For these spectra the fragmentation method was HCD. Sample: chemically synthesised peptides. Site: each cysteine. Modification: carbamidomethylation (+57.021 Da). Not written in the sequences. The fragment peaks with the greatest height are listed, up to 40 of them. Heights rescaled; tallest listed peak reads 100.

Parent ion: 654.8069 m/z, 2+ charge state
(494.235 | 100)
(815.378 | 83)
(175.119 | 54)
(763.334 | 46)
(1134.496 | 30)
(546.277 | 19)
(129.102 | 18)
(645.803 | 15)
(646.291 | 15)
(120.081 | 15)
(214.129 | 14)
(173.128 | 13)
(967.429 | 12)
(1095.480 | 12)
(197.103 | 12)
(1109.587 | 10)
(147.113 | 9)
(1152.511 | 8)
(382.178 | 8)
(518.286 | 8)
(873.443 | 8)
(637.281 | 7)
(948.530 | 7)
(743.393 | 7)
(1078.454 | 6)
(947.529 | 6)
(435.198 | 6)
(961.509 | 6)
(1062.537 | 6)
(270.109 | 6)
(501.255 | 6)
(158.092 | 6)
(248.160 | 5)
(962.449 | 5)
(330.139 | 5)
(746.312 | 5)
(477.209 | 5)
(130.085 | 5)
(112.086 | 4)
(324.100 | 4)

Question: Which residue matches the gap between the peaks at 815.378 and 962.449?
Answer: Observed 147.071, residue mass 147.068, matched to phenylalanine (F).

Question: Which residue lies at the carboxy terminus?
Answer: R = arginine.

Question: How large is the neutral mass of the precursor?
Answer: From (m/z − 1.00728) × 2 we get 1307.599 Da.

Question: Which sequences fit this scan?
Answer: GRQGFPGDFGDR
Reliability: 0.99

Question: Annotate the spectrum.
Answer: 112.086 = R-17 immonium, 120.081 = F immonium, 158.092 = y1-17, 175.119 = y1, 197.103 = b2-17, 214.129 = b2, 270.109 = internal PGD, 330.139 = y3-17, 477.209 = y4-17, 494.235 = y4, 518.286 = a5, 546.277 = b5, 645.803 = precursor-18^2, 646.291 = precursor-17^2, 746.312 = y7-17, 763.334 = y7, 815.378 = b8, 962.449 = b9, 967.429 = y9, 1078.454 = y10-17, 1095.480 = y10, 1134.496 = b11

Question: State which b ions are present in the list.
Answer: b2, b5, b8, b9 and b11.